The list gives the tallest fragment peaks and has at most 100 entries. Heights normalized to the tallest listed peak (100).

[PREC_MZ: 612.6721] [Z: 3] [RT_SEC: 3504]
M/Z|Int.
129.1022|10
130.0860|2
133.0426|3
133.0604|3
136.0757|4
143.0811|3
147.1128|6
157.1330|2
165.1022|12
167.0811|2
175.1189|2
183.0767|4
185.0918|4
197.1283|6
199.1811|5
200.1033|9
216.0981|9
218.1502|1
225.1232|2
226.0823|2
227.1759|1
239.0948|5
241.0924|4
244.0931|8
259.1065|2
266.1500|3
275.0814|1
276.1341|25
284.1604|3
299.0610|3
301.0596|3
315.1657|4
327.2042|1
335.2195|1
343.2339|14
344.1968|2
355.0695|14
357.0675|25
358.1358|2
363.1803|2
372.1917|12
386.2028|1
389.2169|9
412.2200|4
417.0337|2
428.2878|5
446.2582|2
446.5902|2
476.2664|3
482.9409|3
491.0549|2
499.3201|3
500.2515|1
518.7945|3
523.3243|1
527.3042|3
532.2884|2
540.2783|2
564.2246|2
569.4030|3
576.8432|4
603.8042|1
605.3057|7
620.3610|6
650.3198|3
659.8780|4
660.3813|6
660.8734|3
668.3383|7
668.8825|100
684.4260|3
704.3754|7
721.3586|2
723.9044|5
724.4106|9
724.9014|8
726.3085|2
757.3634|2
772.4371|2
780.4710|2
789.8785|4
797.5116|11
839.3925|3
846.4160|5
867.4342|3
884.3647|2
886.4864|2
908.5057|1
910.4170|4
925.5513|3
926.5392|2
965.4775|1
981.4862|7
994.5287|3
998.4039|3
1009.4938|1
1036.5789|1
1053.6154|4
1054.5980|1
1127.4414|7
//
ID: (-17.03)-QIFQPSVQQQPTKPVK, 0.99
Modifications: cyclisation to pyroglutamate on the N-terminus; Elemental formula: C84H134N22O24; Monoisotopic mass: 1834.9941 Da; Explained intensity: 44%; Cleavages seen: 10 of 15; Taxon: Homo sapiens; Precursor neutral mass: 1834.994 Da
Labelled peaks: 147.1128 y1; 343.2339 y3; 335.2195 y6 2+; 925.5513 y8; 1053.6154 y9; 527.3042 y9 2+; 576.8432 y10 2+; 620.3610 y11 2+; 668.8825 y12 2+; 225.1232 b2; 372.1917 b3; 500.2515 b4; 129.1022 y1-H2O; 130.0860 y1-NH3; 780.4710 y7-NH3; 1036.5789 y9-NH3; 518.7945 y9-NH3 2+; 659.8780 y12-H2O 2+; 723.9044 y13-H2O 2+; 724.4106 y13-NH3 2+; 197.1283 a2; 344.1968 a3; 266.1500 int(PSV-H2O); 284.1604 int(PSV); 315.1657 int(SVQ); 327.2042 int(PTK); 389.2169 int(IFQ); 412.2200 int(QPSV); 523.3243 int(PTKPV); 540.2783 int(PSVQQ); 668.3383 int(PSVQQQ)

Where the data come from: Source species: Homo sapiens. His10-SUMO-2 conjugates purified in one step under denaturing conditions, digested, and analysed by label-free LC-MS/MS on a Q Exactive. The sample: strain: U2OS; treatment: hydroxyurea; time: 2 h; extract: His10-SUMO-2 conjugate purification (denaturing). The proteins underwent trypsin digestion. Which fragmentation method? HCD.